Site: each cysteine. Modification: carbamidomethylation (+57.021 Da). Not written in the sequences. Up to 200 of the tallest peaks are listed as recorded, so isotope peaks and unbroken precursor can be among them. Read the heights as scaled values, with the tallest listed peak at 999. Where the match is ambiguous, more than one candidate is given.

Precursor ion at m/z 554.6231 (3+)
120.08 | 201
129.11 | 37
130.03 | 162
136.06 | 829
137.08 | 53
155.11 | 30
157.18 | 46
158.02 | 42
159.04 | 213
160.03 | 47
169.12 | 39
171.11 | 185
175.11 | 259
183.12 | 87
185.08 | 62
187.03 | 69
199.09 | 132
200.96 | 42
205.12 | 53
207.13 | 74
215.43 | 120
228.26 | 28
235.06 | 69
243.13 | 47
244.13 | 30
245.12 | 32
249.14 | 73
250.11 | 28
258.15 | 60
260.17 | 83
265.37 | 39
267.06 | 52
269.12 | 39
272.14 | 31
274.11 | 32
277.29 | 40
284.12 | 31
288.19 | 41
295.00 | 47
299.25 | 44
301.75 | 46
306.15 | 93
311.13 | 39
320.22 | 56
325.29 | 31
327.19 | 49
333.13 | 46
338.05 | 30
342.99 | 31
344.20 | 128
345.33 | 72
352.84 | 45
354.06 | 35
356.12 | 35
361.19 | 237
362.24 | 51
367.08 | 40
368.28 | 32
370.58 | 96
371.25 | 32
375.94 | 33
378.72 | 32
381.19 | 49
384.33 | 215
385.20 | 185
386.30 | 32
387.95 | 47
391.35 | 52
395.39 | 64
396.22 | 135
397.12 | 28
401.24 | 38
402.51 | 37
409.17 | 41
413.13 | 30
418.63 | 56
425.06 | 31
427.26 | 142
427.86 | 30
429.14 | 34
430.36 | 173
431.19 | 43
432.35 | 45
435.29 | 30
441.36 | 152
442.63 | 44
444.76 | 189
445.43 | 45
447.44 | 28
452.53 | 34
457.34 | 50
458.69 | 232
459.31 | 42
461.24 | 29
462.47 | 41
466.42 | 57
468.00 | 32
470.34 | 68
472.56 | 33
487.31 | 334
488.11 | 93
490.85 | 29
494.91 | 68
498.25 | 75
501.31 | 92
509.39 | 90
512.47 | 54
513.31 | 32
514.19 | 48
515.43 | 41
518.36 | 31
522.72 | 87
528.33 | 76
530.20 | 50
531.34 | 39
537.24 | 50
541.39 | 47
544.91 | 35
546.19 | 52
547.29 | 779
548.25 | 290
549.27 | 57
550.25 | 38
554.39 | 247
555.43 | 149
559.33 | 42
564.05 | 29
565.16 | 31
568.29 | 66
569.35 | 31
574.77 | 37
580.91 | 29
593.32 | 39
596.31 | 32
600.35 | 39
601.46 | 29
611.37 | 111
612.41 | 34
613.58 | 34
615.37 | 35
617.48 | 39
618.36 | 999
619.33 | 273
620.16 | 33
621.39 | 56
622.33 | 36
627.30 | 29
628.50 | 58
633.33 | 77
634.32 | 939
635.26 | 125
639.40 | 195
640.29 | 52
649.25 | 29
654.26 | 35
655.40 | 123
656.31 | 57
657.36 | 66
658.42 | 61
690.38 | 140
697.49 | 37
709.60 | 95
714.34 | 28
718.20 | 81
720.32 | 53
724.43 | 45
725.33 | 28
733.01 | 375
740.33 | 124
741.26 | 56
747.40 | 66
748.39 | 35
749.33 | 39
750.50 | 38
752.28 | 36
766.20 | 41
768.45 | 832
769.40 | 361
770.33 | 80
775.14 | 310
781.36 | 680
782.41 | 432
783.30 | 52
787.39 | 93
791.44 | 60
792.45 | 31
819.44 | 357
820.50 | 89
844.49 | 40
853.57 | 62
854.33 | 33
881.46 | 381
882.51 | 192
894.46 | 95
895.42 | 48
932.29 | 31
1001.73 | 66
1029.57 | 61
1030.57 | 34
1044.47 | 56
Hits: {"INRPSAELYAWWR": "99%"}
PTMs: none | Chemical formula: C78H112N22O19 | Theoretical neutral mass: 1660.8474 Da | Mass error: +0.0 ppm | From protein: SRPBCC family protein (N4G62_01640, A0ABU5LLC8) | Residues: 46-58 | Measured neutral mass: 1660.847 Da | Cleavage: one end was not made by the enzyme
Ions assigned: 618.36 [y(4)+]; 768.45 [b(7)+]; 136.06 [imm. Y]; 547.29 [y(3)+]; 781.36 [y(5)+]; 782.41 [y(5)+ isotope]; 881.46 [b(8)+]; 769.40 [b(7)+ isotope]; 775.14 [y(12)++]; 548.25 [y(3)+ isotope]; 619.33 [y(4)+ isotope]; 175.11 [y(1)+]; 361.19 [y(2)+]; 384.33 [b(3)+]; 159.04 [imm. W]; 639.40 [b(6)+]; 882.51 [b(8)+ isotope]; 441.36 [b(8)++]; 344.20 [y(2)-NH3+]; 894.46 [y(6)+]; 522.72 [b(9)++]; 718.20 [y(11)++]; 568.29 [b(5)+]; 640.29 [b(6)+ isotope]; 362.24 [y(2)+ isotope]; 895.42 [y(6)+ isotope]; 569.35 [b(5)+ isotope]

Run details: Species in the dataset: Rhizobium sp. Leaf68 and Sphingomonas sp. Leaf257. Proteolysis was carried out with trypsin. Fragment spectra were generated by HCD and measured on Orbitrap Fusion. Fragment tolerance: 0.5 m/z.